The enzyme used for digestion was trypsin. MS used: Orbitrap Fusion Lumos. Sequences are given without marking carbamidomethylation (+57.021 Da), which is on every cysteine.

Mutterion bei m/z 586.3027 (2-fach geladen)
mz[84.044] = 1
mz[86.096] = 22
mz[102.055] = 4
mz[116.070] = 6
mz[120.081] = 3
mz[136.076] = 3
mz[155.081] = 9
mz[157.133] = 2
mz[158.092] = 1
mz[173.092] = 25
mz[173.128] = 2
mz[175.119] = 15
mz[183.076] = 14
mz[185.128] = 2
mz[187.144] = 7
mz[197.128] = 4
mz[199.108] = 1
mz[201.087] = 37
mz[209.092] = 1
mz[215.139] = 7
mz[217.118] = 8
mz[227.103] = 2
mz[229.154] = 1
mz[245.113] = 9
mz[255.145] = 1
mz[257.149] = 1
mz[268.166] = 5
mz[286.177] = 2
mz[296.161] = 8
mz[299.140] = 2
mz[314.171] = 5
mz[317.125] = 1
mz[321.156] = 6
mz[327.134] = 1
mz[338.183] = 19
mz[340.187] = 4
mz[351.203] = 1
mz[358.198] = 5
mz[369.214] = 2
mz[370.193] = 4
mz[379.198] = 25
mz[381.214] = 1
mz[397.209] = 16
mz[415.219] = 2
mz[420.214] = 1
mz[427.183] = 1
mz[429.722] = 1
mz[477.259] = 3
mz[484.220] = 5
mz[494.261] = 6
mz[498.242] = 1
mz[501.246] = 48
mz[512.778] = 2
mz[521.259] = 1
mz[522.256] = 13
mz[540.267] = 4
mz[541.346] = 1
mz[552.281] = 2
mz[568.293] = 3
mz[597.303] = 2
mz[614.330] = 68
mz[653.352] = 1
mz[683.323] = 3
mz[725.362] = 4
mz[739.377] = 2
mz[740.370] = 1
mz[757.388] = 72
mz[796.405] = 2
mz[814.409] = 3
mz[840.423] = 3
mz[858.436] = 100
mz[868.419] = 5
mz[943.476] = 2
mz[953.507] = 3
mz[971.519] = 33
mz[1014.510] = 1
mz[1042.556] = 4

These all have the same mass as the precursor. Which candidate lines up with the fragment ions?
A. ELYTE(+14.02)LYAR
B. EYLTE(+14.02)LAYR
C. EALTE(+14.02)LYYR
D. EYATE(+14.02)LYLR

EALTE(+14.02)LYYR, labeled C. Matching b and y ions: 2 for A, 3 for B, 13 for C and 2 for D.

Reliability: probable, 90%
Labelled peaks:
84.044  E-H2O immonium
86.096  L/I immonium
102.055  a1
136.076  Y immonium
157.133  internal AL-CO
158.092  y1-NH3
173.092  a2
175.119  y1
183.076  b2-H2O
185.128  internal AL
187.144  internal LT-CO
197.128  internal LT-H2O
201.087  b2
215.139  internal LT
217.118  internal TE(+14.02)-CO
227.103  internal TE(+14.02)-H2O
229.154  internal E(+14.02)L-CO
245.113  internal TE(+14.02)
257.149  internal E(+14.02)L
286.177  a3
296.161  b3-H2O
299.140  internal YY-CO
314.171  b3
321.156  y2-NH3
327.134  internal YY
338.183  y2
340.187  internal LTE(+14.02)-H2O
358.198  internal LTE(+14.02)
370.193  y5-H2O²⁺
379.198  y5²⁺
397.209  b4-H2O
415.219  b4
420.214  internal E(+14.02)LY
429.722  y6²⁺
477.259  y7-H2O²⁺
484.220  y3-NH3
501.246  y3
512.778  y8-H2O²⁺
521.259  internal TE(+14.02)LY
540.267  b5-H2O
597.303  y4-NH3
614.330  y4
653.352  b6-H2O
739.377  y5-H2O
757.388  y5
840.423  y6-H2O
858.436  y6
953.507  y7-H2O
971.519  y7
1042.556  y8